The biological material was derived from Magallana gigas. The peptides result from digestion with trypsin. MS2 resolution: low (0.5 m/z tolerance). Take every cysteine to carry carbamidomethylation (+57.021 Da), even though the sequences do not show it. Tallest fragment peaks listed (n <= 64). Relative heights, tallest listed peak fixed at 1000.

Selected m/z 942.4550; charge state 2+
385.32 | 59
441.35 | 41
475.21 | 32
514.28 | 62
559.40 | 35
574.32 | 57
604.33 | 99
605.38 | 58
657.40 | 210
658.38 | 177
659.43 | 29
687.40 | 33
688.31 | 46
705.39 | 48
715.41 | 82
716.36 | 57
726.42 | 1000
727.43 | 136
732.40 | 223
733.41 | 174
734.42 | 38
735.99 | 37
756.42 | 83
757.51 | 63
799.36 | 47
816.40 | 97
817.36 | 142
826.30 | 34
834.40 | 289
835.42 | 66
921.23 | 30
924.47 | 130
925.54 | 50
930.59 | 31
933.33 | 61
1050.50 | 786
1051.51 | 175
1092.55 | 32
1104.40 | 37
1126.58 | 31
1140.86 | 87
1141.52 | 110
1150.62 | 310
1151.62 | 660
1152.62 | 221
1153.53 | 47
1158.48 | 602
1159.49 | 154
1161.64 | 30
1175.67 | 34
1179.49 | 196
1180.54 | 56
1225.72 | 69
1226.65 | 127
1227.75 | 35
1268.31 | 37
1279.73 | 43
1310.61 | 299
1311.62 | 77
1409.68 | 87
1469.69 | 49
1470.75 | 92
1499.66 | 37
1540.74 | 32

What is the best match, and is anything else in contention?
TNQMVMEPNIPDEPLR - 99%

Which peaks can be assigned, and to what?
y3 = 385.32, b4 = 475.21, y4 = 514.28, b5 = 574.32, b6-H2O = 687.40, b6-NH3 = 688.31, y6 = 726.42, y6 M+1 = 727.43, b7-H2O = 816.40, b7-NH3 = 817.36, b7 = 834.40, b7 M+1 = 835.42, y9 = 1050.50, y9 M+1 = 1051.51, b10-NH3 = 1141.52, b10 = 1158.48, b10 M+1 = 1159.49, y10-H2O = 1161.64, y10 = 1179.49, y10 M+1 = 1180.54, y11 = 1310.61, y11 M+1 = 1311.62, y12 = 1409.68, b13 = 1499.66, y13 = 1540.74

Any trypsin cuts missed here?
No.

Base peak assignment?
For m/z 726.42, the assignment is y6: the last 6 residues (PDEPLR), charge 1+.